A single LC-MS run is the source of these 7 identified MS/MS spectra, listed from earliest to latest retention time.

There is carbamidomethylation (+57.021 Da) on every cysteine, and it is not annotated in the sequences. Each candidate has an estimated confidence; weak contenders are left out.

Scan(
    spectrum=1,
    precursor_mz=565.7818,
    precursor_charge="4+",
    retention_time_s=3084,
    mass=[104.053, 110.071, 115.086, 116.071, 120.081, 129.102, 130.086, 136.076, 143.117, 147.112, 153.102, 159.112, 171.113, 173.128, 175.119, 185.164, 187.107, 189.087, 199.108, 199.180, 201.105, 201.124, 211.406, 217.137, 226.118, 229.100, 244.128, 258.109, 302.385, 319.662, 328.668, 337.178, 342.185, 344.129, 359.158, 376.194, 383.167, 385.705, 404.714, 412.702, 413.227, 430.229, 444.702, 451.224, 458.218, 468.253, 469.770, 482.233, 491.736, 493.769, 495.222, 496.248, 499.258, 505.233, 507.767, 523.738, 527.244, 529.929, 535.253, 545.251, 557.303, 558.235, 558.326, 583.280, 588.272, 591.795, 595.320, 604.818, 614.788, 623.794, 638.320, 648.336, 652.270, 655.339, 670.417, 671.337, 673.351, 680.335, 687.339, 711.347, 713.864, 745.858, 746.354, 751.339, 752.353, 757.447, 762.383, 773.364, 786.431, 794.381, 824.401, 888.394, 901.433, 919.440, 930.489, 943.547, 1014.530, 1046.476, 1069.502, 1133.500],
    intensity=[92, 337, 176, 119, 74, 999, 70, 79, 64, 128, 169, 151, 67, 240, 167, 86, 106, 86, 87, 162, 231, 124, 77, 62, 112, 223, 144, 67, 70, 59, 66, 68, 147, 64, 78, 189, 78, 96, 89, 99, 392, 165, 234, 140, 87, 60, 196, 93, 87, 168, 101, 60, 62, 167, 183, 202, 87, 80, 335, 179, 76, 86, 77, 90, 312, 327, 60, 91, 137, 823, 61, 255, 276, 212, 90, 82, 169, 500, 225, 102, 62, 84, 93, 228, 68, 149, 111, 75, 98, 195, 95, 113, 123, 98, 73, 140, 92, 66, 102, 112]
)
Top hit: KSVDKDPMLLSGTHVM(ox)EGSGR - almost certain, 99%
Calculated monoisotopic mass: 2259.0988 Da
Backbone bonds with an ion: 16 of 20
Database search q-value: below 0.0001
Measured neutral mass: 2259.098 Da
Peak annotations: 104.053 immonium M, 110.071 immonium H, 159.112 int. SV-28, 173.128 int. LS-28, 175.119 y(1), 187.107 int. SV, 199.108 b(2)-17, 201.105 int. PM-28, 201.124 int. LS, 229.100 int. PM, 244.128 int. DK, 328.668 b(6)-17(2+), 337.178 b(6)(2+), 342.185 int. PML, 344.129 int. DPM, 359.158 int. DKD, 376.194 y(4), 383.167 int. SGTH, 385.705 b(7)(2+), 412.702 y(8)-64(2+), 430.229 b(4), 444.702 y(8)(2+), 451.224 b(8)(2+), 458.218 int. VDKD, 491.736 y(10)-64(2+), 495.222 y(9)(2+), 499.258 b(9)-17(2+), 505.233 y(5), 507.767 b(9)(2+), 523.738 y(10)(2+), 529.929 y(15)(3+), 558.326 b(5), 588.272 y(6)-64, 591.795 y(12)-64(2+), 614.788 y(12)-18(2+), 623.794 y(12)(2+), 648.336 y(13)-64(2+), 652.270 y(6), 655.339 b(6)-18, 671.337 y(13)-18(2+), 673.351 b(6), 680.335 y(13)(2+), 687.339 y(7)-64, 711.347 y(20)(3+), 713.864 y(14)-64(2+), 745.858 y(14)(2+), 746.354 y(14)(2+)+i, 751.339 y(7), 752.353 y(7)+i, 762.383 y(15)-64(2+), 794.381 y(15)(2+), 824.401 y(8)-64, 888.394 y(8), 901.433 b(8), 1014.530 b(9), 1046.476 y(10), 1069.502 y(11)-64, 1133.500 y(11)

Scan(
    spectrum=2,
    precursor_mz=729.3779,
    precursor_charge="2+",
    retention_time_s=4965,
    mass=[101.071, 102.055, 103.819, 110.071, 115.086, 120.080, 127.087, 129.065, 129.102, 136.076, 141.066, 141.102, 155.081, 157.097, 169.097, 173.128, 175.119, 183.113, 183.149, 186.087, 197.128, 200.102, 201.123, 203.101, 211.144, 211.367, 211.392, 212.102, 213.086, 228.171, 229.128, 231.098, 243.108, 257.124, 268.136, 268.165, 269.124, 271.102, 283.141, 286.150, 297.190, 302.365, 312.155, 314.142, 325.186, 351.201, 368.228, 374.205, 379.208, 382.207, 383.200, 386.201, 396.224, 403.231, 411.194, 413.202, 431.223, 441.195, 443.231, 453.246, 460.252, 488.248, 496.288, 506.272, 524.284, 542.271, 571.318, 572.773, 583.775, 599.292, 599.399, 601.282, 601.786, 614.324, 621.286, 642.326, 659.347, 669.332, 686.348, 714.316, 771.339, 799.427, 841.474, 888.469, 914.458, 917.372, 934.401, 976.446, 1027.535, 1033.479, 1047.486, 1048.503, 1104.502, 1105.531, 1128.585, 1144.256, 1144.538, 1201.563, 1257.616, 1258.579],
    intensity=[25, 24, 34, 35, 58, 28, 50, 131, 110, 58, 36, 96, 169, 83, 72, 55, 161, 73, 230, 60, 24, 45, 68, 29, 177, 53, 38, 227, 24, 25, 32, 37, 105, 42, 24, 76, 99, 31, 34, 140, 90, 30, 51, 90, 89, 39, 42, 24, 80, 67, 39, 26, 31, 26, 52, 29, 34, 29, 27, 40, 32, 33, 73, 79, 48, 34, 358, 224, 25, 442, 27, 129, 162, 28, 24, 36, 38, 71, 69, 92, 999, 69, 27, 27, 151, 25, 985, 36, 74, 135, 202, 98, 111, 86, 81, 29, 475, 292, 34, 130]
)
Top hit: VTETLDLDPEVAR - highly likely, 90%
Calculated monoisotopic mass: 1456.7409 Da
Backbone bonds with an ion: 8 of 12
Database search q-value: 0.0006
Organism: Mus musculus
Measured neutral mass: 1456.741 Da
Peak annotations: 102.055 immonium E, 173.128 a(2), 175.119 y(1), 183.113 b(2)-18, 201.123 b(2), 229.128 y(2)-17, 312.155 b(3)-18, 413.202 b(4)-18, 571.318 y(5), 669.332 y(6)-17, 686.348 y(6), 799.427 y(7), 914.458 y(8), 1027.535 y(9), 1128.585 y(10), 1257.616 y(11)
Another precursor seems to contribute: AGAGGPLYGDGYGFR (2+, m/z 729.35): 129.065 b(2), 200.102 b(3), 257.124 b(4), 314.142 b(5), 379.208 y(3), 411.194 b(6), 524.284 b(7), 542.271 y(4), 599.292 y(5), 714.316 y(6), 771.339 y(7), 934.401 y(8), 1047.486 y(9), 1144.538 y(10), 1201.563 y(11), 1258.579 y(12)

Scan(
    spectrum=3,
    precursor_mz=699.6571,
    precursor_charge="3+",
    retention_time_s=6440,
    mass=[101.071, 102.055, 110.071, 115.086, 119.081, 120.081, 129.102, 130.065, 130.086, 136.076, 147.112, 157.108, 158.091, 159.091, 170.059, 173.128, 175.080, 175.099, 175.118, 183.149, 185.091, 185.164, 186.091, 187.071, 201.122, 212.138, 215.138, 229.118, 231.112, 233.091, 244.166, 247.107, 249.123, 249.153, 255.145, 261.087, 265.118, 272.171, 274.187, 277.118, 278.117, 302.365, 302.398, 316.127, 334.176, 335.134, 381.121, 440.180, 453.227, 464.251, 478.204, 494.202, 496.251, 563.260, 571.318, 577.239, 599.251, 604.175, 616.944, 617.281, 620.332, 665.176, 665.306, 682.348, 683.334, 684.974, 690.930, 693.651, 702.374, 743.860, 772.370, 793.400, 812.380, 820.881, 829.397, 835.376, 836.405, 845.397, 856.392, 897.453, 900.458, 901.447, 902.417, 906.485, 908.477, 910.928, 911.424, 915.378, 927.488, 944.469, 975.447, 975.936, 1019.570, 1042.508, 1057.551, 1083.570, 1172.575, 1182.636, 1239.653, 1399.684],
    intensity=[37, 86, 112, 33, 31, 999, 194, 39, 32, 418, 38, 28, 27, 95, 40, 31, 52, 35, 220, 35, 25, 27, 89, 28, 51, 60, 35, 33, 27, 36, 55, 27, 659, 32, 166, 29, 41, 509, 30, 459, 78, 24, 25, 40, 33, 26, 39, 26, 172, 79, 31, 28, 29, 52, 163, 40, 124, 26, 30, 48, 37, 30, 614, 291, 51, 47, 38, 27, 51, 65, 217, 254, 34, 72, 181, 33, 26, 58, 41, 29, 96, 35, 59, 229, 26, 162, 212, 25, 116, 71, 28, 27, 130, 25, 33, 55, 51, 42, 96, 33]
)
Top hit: FEYNGSCGYLLKPDFMR - almost certain, 99%
Calculated monoisotopic mass: 2095.9496 Da
Backbone bonds with an ion: 14 of 16
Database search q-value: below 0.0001
Measured neutral mass: 2095.949 Da
Peak annotations: 102.055 immonium E, 120.081 immonium F, 136.076 immonium Y, 157.108 y(1)-18, 158.091 y(1)-17, 175.118 y(1), 249.123 a(2), 277.118 b(2), 278.117 int. YN, 334.176 int. GYL, 335.134 int. YNG, 381.121 int. CGY, 440.180 b(3), 453.227 y(3), 494.202 int. CGYL, 620.332 y(10)(2+), 665.306 y(5), 693.651 precursor-18(3+), 743.860 y(12)(2+), 772.370 y(13)(2+), 793.400 y(6), 820.881 y(14)-17(2+), 829.397 y(14)(2+), 902.417 y(15)-17(2+), 906.485 y(7), 910.928 y(15)(2+), 911.424 y(15)(2+)+i, 975.447 y(16)(2+), 975.936 y(16)(2+)+i, 1019.570 y(8), 1182.636 y(9), 1239.653 y(10), 1399.684 y(11)

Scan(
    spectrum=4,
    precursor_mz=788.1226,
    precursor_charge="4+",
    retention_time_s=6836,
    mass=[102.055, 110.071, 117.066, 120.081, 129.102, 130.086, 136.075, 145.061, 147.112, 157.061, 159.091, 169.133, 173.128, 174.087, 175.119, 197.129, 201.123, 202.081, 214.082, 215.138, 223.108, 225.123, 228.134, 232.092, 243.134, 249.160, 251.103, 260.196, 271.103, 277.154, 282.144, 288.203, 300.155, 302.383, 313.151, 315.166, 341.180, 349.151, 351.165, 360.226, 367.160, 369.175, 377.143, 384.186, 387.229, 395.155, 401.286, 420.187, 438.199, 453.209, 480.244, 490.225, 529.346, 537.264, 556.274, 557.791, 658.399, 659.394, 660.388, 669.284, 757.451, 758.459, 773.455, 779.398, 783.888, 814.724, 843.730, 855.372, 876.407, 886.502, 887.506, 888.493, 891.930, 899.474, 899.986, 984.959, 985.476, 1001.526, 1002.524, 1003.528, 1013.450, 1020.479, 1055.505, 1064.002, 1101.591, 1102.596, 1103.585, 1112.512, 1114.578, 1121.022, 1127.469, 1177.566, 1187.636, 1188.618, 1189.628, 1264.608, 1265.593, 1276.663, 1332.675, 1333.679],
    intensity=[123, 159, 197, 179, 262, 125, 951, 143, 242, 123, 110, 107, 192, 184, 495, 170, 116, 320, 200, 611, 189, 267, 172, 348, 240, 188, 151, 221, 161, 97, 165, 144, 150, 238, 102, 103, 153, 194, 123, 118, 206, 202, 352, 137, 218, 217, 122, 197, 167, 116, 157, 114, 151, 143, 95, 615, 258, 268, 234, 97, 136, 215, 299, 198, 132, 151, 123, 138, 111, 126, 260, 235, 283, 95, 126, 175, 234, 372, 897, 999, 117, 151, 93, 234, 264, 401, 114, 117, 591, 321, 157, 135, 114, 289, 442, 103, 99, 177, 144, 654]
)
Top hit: SGSYLNSSINSAWSEHSLDPEDIRDELK - almost certain, 99%
Calculated monoisotopic mass: 3148.4585 Da
Backbone bonds with an ion: 15 of 27
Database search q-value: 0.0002
Measured neutral mass: 3148.461 Da
Peak annotations: 102.055 immonium E, 110.071 immonium H, 117.066 a(2), 129.102 y(1)-18, 130.086 y(1)-17, 136.075 immonium Y, 145.061 b(2), 147.112 y(1), 159.091 immonium W, 214.082 b(3)-18, 232.092 b(3), 260.196 y(2), 315.166 int. LNS, 367.160 a(4), 377.143 b(4)-18, 387.229 y(6)(2+), 395.155 b(4), 453.209 int. HSLD, 490.225 b(5)-18, 557.791 y(9)(2+), 773.455 y(6), 783.888 y(13)(2+), 891.930 y(15)(2+), 984.959 y(16)(2+), 985.476 y(16)(2+)+i, 1020.479 y(17)(2+), 1055.505 y(18)-17(2+), 1064.002 y(18)(2+), 1112.512 y(19)-17(2+), 1114.578 y(9), 1121.022 y(19)(2+), 1177.566 y(20)(2+), 1264.608 y(22)(2+)
Another precursor seems to contribute: ELGSSVDEVEQLIR (2+, m/z 787.41): 175.119 y(1), 243.134 b(2), 288.203 y(2), 300.155 b(3), 401.286 y(3), 529.346 y(4), 757.451 y(6), 886.502 y(7), 1001.526 y(8), 1187.636 y(10)

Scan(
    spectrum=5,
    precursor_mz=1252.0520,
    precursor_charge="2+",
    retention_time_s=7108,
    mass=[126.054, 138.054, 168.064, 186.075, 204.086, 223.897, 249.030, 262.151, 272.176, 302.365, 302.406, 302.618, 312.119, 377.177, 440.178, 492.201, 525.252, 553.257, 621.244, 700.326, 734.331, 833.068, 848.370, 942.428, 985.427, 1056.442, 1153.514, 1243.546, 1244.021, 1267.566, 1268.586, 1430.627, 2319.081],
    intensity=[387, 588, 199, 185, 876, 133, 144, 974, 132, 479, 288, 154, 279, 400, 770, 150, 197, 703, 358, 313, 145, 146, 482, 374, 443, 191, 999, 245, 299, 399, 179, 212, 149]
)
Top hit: (pyro)-QAEQLFNQMYNPAHNIEDDSR - almost certain, 99%
Calculated monoisotopic mass: 2502.0870 Da
Backbone bonds with an ion: 15 of 20
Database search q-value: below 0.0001
Measured neutral mass: 2502.089 Da
Peak annotations: 262.151 y(2), 312.119 b(3), 377.177 y(3), 440.178 b(4), 492.201 y(4), 553.257 b(5), 621.244 y(5), 700.326 b(6), 734.331 y(6), 848.370 y(7), 942.428 b(8), 985.427 y(8), 1153.514 y(10), 1243.546 precursor-17(2+), 1267.566 y(11), 1268.586 y(11)+i, 1430.627 y(12)

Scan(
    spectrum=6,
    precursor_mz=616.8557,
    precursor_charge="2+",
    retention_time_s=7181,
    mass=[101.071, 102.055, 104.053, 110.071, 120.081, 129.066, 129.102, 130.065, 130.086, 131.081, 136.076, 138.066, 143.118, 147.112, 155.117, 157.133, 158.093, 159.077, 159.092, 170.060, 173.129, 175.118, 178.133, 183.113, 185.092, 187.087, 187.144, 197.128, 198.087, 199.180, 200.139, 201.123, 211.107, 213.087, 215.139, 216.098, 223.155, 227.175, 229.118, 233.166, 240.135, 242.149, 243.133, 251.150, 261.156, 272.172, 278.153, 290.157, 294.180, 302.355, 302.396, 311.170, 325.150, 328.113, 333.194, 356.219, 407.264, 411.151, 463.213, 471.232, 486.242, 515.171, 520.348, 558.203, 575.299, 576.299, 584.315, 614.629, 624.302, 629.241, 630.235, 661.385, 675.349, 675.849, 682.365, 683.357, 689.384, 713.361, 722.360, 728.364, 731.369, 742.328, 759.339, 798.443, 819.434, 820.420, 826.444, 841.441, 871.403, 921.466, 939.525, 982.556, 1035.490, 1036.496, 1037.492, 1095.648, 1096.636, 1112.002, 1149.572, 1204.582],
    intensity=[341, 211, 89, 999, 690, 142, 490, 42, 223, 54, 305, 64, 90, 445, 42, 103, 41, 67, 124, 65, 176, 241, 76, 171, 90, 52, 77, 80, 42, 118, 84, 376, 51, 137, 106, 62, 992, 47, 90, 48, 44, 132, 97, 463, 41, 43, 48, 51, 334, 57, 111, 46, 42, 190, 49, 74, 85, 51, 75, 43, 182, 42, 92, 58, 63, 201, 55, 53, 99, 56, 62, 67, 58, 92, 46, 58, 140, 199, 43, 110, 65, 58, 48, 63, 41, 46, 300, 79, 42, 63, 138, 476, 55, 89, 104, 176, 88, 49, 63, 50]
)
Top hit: HIGYLELLFK - almost certain, 99%
Calculated monoisotopic mass: 1231.6965 Da
Backbone bonds with an ion: 8 of 9
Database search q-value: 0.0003
Measured neutral mass: 1231.697 Da
Peak annotations: 102.055 immonium E, 110.071 immonium H, 120.081 immonium F, 129.102 y(1)-18, 130.086 y(1)-17, 136.076 immonium Y, 147.112 y(1), 199.180 int. LL-28, 215.139 int. LE-28, 223.155 a(2), 227.175 int. LL, 233.166 int. LF-28, 243.133 int. LE, 251.150 b(2), 261.156 int. LF, 290.157 b(3)-18, 294.180 y(2), 356.219 int. LEL, 407.264 y(3), 463.213 int. GYLE, 471.232 b(4), 520.348 y(4), 584.315 b(5), 713.361 b(6), 798.443 a(7), 826.444 b(7), 939.525 b(8), 982.556 y(8), 1095.648 y(9), 1096.636 y(9)+i

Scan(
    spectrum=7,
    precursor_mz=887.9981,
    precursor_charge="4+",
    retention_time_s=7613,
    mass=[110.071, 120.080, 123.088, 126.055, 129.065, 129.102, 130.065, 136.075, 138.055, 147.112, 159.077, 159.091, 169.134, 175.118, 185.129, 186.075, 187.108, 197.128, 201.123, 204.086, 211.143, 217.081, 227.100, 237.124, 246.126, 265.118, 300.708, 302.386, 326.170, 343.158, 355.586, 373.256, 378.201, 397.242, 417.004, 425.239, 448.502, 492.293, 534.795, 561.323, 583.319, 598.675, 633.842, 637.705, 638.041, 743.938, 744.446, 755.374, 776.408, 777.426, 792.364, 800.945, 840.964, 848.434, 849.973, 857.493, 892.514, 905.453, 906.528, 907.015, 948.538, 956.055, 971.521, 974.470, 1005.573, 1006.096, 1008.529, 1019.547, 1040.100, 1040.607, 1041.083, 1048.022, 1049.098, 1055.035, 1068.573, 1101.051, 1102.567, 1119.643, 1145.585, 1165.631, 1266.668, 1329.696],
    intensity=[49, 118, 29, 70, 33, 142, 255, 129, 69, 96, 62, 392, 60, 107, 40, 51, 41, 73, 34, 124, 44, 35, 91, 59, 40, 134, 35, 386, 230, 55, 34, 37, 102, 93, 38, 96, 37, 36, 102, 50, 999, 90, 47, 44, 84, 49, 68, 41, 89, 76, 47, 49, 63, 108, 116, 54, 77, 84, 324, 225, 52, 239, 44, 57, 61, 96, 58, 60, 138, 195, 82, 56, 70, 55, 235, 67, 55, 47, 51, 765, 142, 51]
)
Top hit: VPEVPSSLHVRPLVTSIVVSWTPPENQNIVVR - highly likely, 90%
Calculated monoisotopic mass: 3547.9515 Da
Backbone bonds with an ion: 14 of 31
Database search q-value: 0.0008
Measured neutral mass: 3547.963 Da
Peak annotations: 110.071 immonium H, 159.091 immonium W, 169.134 a(2), 175.118 y(1), 187.108 int. VS, 197.128 b(2), 201.123 int. SL, 211.143 int. PL, 227.100 int. PE, 326.170 b(3), 373.256 y(3), 397.242 a(4), 425.239 b(4), 534.795 y(9)(2+), 583.319 y(10)(2+), 633.842 y(11)(2+), 637.705 b(18)(3+), 638.041 b(18)(3+)+i, 840.964 b(16)-18(2+), 849.973 b(16)(2+), 906.528 b(17)(2+), 907.015 b(17)(2+)+i, 956.055 b(18)(2+), 971.521 y(8), 1005.573 b(19)(2+), 1040.100 b(20)-18(2+), 1040.607 b(20)-17(2+), 1049.098 b(20)(2+), 1068.573 y(9), 1165.631 y(10), 1266.668 y(11)

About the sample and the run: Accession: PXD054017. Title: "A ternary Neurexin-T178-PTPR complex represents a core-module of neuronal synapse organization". Organisms in this study: Mus musculus and Rattus norvegicus. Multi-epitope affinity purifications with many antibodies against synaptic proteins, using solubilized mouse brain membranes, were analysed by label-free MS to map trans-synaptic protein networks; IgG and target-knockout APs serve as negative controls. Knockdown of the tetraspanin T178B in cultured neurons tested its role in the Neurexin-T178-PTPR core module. Enzyme used for proteolysis: trypsin. Fragmentation | HCD.